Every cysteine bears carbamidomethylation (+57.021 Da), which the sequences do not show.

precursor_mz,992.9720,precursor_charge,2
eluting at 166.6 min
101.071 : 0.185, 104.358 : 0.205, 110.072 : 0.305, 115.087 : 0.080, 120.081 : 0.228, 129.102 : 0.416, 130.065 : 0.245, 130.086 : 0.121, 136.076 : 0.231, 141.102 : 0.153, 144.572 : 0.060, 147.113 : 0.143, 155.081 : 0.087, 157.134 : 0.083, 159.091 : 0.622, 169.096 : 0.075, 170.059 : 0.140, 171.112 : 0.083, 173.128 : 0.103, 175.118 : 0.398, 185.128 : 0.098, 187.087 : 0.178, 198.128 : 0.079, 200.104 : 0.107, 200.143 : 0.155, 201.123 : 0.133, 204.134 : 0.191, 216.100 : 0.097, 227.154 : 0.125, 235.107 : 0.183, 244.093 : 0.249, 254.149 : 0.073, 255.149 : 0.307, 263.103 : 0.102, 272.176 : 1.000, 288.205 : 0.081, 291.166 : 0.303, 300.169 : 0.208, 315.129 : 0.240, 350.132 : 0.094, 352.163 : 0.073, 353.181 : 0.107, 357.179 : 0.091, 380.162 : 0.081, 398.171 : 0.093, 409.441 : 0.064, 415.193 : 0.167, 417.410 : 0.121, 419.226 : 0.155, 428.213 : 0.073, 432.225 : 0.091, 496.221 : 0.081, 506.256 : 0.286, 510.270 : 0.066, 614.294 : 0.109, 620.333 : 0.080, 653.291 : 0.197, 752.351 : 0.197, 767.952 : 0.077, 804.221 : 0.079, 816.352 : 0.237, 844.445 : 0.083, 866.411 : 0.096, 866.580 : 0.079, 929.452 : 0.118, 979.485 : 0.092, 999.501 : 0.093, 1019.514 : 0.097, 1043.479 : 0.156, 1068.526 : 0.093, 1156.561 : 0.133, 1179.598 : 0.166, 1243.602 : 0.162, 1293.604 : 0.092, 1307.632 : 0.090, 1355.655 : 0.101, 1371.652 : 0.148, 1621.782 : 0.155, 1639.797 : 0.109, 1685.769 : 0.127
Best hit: WIDQAQSLNIYM[Oxidation]SGASGK
Estimated probability: 99%
Chemical formula: C86H133N23O29S
Error: -3.3 ppm
Share of listed intensity explained: 49%
Bonds covered: 13 of 17
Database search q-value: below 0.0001
Neutral mass: 1983.929 Da
Matched peaks: 101.071: imm(Q), 129.102: y1-H2O, 130.086: y1-NH3, 136.076: imm(Y), 147.113: y1, 159.091: imm(W), 204.134: y2, 272.176: a2, 291.166: y3, 300.169: b2, 315.129: internal DQA, 415.193: b3, 419.226: y5, 428.213: internal IDQA, 506.256: y6, 614.294: b5, 653.291: y7, 752.351: y8-CH4SO, 816.352: y8, 979.485: y10-CH4SO, 1043.479: y10, 1156.561: y11, 1179.598: y12-CH4SO, 1243.602: y12, 1371.652: y13, 1621.782: y16-CH4SO, 1685.769: y16

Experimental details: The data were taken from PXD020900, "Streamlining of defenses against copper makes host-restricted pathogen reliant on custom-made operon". Material from Bordetella bronchiseptica was analysed. Sample details: material: cells; medium: Stainer-Scholte medium. Digestion protease: trypsin. Instrument = Q Exactive.